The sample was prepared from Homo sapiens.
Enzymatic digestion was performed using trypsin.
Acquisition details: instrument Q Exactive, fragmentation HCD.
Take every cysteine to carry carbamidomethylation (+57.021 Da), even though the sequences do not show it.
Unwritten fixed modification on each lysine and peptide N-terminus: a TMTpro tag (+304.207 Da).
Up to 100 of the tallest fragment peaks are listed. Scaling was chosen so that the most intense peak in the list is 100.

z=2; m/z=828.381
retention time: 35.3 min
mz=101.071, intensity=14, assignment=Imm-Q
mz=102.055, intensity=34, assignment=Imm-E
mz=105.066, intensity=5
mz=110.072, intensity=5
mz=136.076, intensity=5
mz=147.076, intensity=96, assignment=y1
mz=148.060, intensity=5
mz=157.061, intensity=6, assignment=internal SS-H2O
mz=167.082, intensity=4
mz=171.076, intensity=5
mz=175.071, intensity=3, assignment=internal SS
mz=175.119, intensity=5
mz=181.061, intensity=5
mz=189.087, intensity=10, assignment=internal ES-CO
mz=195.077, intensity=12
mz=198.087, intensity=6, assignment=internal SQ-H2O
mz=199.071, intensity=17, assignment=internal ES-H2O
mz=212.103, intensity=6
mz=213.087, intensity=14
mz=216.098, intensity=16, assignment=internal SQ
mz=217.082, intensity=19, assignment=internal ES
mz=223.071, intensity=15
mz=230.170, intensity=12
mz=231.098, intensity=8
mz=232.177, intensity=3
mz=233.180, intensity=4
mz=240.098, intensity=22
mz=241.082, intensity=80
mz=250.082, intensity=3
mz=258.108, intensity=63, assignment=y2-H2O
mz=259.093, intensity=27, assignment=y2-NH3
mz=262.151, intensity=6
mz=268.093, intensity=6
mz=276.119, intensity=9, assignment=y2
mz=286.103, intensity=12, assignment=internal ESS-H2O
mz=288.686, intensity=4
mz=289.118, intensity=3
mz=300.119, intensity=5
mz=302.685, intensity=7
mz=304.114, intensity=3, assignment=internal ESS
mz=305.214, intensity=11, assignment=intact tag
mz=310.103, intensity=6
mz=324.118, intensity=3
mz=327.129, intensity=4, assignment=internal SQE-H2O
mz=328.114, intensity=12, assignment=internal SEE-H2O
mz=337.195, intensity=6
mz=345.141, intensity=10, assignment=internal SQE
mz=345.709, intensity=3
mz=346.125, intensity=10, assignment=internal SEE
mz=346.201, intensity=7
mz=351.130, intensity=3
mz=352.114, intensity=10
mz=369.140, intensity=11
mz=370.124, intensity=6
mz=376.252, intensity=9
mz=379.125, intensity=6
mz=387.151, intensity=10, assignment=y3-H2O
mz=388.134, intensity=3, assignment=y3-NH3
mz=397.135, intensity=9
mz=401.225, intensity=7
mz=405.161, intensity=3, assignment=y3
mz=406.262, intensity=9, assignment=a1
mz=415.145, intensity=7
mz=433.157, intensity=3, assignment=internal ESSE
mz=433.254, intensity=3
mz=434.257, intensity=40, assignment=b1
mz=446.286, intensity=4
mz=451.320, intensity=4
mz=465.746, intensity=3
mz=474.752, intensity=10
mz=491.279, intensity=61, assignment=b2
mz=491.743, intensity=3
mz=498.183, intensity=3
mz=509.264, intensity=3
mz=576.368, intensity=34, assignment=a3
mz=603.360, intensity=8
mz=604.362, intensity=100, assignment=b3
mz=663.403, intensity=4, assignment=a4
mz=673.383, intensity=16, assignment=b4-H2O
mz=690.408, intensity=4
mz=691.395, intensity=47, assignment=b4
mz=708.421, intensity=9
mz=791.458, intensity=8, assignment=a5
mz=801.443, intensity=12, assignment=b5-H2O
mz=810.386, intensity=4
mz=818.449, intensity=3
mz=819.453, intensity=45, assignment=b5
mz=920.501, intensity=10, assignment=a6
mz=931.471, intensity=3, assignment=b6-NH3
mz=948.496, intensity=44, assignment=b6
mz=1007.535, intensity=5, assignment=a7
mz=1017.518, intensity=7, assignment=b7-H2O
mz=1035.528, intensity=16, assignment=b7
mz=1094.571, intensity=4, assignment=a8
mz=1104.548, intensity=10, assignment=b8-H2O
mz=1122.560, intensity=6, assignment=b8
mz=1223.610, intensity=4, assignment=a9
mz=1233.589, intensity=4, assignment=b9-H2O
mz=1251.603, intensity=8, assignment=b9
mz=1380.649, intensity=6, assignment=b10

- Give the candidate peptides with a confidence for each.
  EGISQESSEEEQ (99%)

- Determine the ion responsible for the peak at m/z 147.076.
  The ion y1 gives the peak at m/z 147.076; it corresponds to the last residue (Q), charge 1+.